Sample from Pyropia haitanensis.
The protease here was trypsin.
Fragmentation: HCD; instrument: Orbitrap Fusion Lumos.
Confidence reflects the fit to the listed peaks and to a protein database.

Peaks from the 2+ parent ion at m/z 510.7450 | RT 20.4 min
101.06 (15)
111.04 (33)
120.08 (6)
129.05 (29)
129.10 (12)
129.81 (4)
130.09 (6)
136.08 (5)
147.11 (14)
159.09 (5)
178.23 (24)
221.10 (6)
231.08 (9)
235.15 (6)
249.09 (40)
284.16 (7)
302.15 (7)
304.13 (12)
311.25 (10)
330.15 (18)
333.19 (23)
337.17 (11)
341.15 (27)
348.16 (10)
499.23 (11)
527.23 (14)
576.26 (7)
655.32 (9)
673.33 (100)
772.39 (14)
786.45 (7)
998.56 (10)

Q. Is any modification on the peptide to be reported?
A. Yes. Modification(s): oxidation on M1.

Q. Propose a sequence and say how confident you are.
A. M[+15.9949]TVPGADWK (firm, 99%)

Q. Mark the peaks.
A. y1-H2O at 129.10; y1-NH3 at 130.09; y1 at 147.11; W immonium at 159.09; a2 at 221.10; b2-H2O at 231.08; b2 at 249.09; b3-CH4SO at 284.16; b3-H2O at 330.15; y2 at 333.19; y6²⁺ at 337.17; internal-PGAD at 341.15; b3 at 348.16; y6-H2O at 655.32; y6 at 673.33; y7 at 772.39

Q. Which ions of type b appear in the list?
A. b2 and b3.

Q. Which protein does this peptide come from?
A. Uncharacterized protein (I4F81_004202, A0ACC3BV45, Pyropia yezoensis), residues 283 to 291; the same sequence is also encoded elsewhere (other genes: 1).

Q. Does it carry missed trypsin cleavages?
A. No missed cleavages.

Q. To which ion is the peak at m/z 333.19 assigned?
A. Peak at m/z 333.19, assigned y2: the last 2 residues (WK), charge 1+.